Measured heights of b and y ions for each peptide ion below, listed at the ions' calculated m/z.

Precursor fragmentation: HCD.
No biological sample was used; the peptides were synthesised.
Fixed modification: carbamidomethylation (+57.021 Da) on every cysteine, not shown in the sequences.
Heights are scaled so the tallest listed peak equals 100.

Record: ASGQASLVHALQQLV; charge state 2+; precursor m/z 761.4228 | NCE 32
118.086 32 y1+
159.076 69 b2+
216.098 4 b3+
231.170 86 y2+
344.156 95 b4+
359.229 20 y3+
415.194 47 b5+
426.222 4 b9++
461.741 15 b10++
487.287 11 y4+
502.226 10 b6+
518.283 14 b11++
554.330 6 y10++
582.312 64 b12++
615.310 16 b7+
646.341 63 b13++
671.409 4 y6+
702.883 13 b14++
714.378 16 b8+
808.468 31 y7+
851.437 44 b9+
907.536 16 y8+
922.474 53 b10+
1020.620 11 y9+
1035.558 100 b11+
1107.652 35 y10+
1163.617 96 b12+
1178.689 31 y11+
1291.675 49 b13+
1404.759 4 b14+

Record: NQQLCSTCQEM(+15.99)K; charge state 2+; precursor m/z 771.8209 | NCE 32
147.113 10 y1+
243.109 100 b2+
294.148 27 y2+
371.167 83 b3+
423.191 12 y3+
484.251 23 b4+
530.199 7 y8++
551.249 12 y4+
644.282 2 b5+
711.280 25 y5+
731.314 1 b6+
812.328 24 y6+
899.360 57 y7+
1059.390 96 y8+
1172.474 52 y9+
1300.533 28 y10+

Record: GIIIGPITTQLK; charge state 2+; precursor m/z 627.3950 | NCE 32
147.113 4 y1+
171.113 18 b2+
260.197 5 y2+
284.197 66 b3+
388.255 6 y3+
397.281 3 b4+
400.747 15 y7++
429.258 5 y8++
454.302 4 b5+
485.800 4 y9++
489.303 9 y4+
590.351 19 y5+
703.435 4 y6+
800.488 47 y7+
857.509 100 y8+
970.593 39 y9+
1083.677 5 y10+

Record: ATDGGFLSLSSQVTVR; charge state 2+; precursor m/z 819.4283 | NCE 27
173.092 4 b2+
175.119 8 y1+
274.187 4 y2+
288.119 1 b3+
345.140 2 b4+
375.235 14 y3+
402.162 5 b5+
474.303 7 y4+
549.230 14 b6+
602.362 6 y5+
662.314 10 b7+
689.394 20 y6+
749.346 5 b8+
776.426 58 y7+
862.430 3 b9+
889.510 37 y8+
949.463 1 b10+
976.542 100 y9+
1089.626 55 y10+
1236.695 13 y11+
1263.622 2 b13+
1293.716 7 y12+
1350.738 6 y13+
1465.765 5 y14+

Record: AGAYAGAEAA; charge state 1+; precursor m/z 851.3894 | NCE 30
129.066 24 b2+
161.092 8 y2+
200.103 59 b3+
290.135 8 y3+
363.166 100 b4+
418.193 10 y5+
434.203 68 b5+
489.230 23 y6+
491.225 69 b6+
562.262 52 b7+
652.294 10 y7+
691.305 56 b8+
762.342 20 b9+

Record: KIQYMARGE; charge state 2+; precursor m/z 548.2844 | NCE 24
148.060 2 y1+
205.082 3 y2+
242.186 25 b2+
361.183 4 y3+
370.245 14 b3+
427.695 5 y7++
432.220 12 y4+
446.247 15 b7++
474.758 4 b8++
484.237 11 y8++
533.308 4 b4+
563.261 21 y5+
664.349 4 b5+
726.324 51 y6+
735.386 2 b6+
854.383 100 y7+
967.467 57 y8+

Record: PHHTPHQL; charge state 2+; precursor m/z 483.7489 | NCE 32
235.119 100 b2+
260.160 8 y2+
354.172 9 b6++
372.178 9 b3+
397.219 23 y3+
435.222 9 y7++
473.226 12 b4+
494.272 29 y4+
595.320 6 y5+
707.337 11 b6+
732.379 18 y6+

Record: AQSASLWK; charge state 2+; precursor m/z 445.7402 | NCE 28
147.113 5 y1+
200.103 35 b2+
287.135 4 b3+
333.192 16 y2+
410.222 4 y7++
446.276 4 y3+
533.308 8 y4+
604.345 11 y5+
691.377 100 y6+
819.436 1 y7+

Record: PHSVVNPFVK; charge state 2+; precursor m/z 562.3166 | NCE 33
147.113 53 y1+
235.119 100 b2+
246.181 17 y2+
317.669 10 b6++
322.151 5 b3+
366.195 7 b7++
393.250 3 y3+
421.219 3 b4+
490.302 36 y4+
513.790 38 y9++
520.288 7 b5+
604.345 12 y5+
634.331 40 b6+
703.414 14 y6+
731.383 3 b7+
802.482 15 y7+
878.452 11 b8+
889.514 62 y8+
977.520 3 b9+
1026.573 8 y9+

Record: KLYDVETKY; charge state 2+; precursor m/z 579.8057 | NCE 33
182.081 33 y1+
242.186 28 b2+
310.176 72 y2+
405.250 22 b3+
411.224 56 y3+
520.277 33 b4+
540.266 22 y4+
619.345 28 b5+
639.335 33 y5+
748.388 50 b6+
754.362 44 y6+
849.435 61 b7+
917.425 100 y7+
977.530 17 b8+
1030.509 44 y8+

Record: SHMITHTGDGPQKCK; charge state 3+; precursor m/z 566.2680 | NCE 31
147.113 5 y1+
225.098 80 b2+
307.143 16 y2+
354.168 9 b6++
356.139 25 b3+
359.189 18 y6++
404.692 9 b7++
435.238 7 y3+
469.223 7 b4+
490.716 14 b9++
495.737 20 y9++
519.227 7 b10++
564.267 11 y10++
570.270 5 b5+
614.791 20 y11++
631.783 2 b12++
671.333 27 y12++
707.329 5 b6+
717.371 27 y6+
736.853 100 y13++
832.398 7 y7+
889.420 20 y8+
980.425 5 b9+
990.467 16 y9+